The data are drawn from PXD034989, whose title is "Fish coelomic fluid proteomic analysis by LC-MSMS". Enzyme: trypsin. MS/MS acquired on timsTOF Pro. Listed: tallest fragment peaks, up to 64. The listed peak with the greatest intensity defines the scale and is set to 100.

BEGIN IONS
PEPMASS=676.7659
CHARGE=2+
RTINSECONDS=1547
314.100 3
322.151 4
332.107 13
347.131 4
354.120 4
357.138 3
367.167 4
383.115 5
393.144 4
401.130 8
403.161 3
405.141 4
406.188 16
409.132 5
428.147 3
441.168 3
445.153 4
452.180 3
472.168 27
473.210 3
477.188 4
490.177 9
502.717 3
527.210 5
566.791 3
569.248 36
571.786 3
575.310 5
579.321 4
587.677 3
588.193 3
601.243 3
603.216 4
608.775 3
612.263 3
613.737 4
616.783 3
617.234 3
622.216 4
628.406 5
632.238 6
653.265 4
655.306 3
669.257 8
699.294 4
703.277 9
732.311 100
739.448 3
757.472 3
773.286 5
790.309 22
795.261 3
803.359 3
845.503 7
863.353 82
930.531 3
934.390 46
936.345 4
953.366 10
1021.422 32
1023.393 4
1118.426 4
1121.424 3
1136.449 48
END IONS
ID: SEDSAMYYC[Carbamidomethyl]AR (confident, 99%)
PTMs: carbamidomethylation on C9
Mass error: -0.0 ppm
Intensity explained: 65%
Precursor neutral mass: 1351.517 Da
Stretches of unproven order: S1-E2, C9-R11
Ion assignments: 314.100 (b3-H2O+), 332.107 (b3+), 401.130 (b4-H2O+), 405.141 (DSAM internal), 406.188 (y3+), 472.168 (b5-H2O+), 490.177 (b5+), 569.248 (y4+), 732.311 (y5+), 863.353 (y6+), 934.390 (y7+), 1021.422 (y8+), 1136.449 (y9+)